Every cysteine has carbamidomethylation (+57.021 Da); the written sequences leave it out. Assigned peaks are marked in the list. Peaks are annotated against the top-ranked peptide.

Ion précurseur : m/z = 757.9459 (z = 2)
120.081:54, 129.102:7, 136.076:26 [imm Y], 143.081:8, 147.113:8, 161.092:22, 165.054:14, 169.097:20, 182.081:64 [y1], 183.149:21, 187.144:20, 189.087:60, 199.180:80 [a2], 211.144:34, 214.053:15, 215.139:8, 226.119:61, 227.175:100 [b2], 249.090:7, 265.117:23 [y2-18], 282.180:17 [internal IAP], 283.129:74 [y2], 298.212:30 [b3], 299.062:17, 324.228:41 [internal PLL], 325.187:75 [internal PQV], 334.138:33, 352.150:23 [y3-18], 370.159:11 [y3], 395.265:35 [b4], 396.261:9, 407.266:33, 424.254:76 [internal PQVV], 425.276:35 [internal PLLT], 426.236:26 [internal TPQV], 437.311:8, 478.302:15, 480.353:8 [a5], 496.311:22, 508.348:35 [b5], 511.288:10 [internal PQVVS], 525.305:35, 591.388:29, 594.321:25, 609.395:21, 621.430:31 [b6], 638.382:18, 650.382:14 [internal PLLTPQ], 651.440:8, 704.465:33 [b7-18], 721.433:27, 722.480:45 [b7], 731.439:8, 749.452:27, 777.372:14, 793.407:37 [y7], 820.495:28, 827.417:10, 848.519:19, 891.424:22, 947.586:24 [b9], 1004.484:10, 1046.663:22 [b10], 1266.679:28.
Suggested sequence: IIAPLLTPQVVSTY
Confidence in the match: 99%
Modifications: none | Chemical formula: C72H119N15O20 | Error: +1.1 ppm | Share of listed intensity explained: 55% | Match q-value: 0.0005 | Protein: Cytochrome P450 (SMACR_07680, A0A8S8ZZI7) | Species: Sordaria macrospora | Order not fixed by the main ion series: P8-Q9

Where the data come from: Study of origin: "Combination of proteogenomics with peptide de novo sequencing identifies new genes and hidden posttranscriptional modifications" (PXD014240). In terms of species, the sample is from Sordaria macrospora. The proteins were cleaved with trypsin.